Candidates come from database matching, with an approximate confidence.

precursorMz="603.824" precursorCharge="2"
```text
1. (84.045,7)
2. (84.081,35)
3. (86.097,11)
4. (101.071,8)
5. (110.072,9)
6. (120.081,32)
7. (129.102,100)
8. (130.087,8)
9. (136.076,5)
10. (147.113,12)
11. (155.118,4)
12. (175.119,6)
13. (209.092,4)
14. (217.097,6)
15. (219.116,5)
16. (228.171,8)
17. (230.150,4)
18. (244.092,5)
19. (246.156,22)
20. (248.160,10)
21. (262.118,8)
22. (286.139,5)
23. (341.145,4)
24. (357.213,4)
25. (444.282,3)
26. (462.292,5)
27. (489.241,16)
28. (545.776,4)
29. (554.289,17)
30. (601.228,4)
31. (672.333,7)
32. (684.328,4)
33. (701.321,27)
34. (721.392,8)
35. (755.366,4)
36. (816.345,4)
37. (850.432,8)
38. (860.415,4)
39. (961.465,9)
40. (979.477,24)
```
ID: VKEEMQTLTK (high, 99%)
Mods: none; Backbone bonds with an ion: 7 of 9; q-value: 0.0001; Protein's organism: Sparus aurata; Precursor neutral mass: 1205.633 Da
Peak annotations: 147.11 y1+ | 248.16 y2+ | 462.29 y4+ | 721.39 y6+ | 850.43 y7+ | 979.48 y8+ | 554.29 y9++ | 228.17 b2+ | 357.21 b3+ | 129.10 y1-H2O+ | 130.09 y1-NH3+ | 230.15 y2-H2O+ | 444.28 y4-H2O+ | 961.47 y8-H2O+ | 545.78 y9-NH3++ | 84.05 imm E-H2O | 84.08 imm K-NH3 | 86.10 imm L/I | 101.07 imm Q

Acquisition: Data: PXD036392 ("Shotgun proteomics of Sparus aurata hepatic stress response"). The sample was prepared from Sparus aurata. enzyme=trypsin. Data acquired on Q Exactive.